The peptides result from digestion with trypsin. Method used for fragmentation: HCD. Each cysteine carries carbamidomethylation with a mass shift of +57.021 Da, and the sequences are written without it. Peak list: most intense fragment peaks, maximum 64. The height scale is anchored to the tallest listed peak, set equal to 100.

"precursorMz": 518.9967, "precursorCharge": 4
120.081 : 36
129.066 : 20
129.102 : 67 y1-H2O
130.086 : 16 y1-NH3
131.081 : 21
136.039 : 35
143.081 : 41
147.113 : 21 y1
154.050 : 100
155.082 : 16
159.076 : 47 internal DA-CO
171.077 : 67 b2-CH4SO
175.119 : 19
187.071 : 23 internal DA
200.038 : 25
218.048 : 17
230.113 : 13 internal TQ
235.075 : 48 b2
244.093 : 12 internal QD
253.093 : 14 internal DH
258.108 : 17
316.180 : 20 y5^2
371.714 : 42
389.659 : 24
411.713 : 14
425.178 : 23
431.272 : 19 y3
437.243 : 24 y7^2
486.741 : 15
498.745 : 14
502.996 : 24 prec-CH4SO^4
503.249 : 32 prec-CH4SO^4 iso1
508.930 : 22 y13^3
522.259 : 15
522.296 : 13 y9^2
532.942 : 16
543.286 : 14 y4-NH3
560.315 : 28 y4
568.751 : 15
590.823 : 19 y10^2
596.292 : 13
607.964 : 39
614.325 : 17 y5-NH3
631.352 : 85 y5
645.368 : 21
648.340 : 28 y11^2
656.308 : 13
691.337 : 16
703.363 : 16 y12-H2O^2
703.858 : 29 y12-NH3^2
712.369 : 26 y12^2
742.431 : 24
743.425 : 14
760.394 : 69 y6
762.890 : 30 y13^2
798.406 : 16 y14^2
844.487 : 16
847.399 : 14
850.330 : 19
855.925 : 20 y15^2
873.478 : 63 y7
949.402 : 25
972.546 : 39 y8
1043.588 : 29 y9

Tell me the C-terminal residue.
That is lysine (K).

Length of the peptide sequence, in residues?
Its length is 18 residues.

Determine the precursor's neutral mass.
That works out to 2071.958 Da: (m/z − 1.00728) × 4.

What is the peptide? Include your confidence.
SM[Oxidation]QDATQDHAVLEAERQK
Estimated probability: 0.99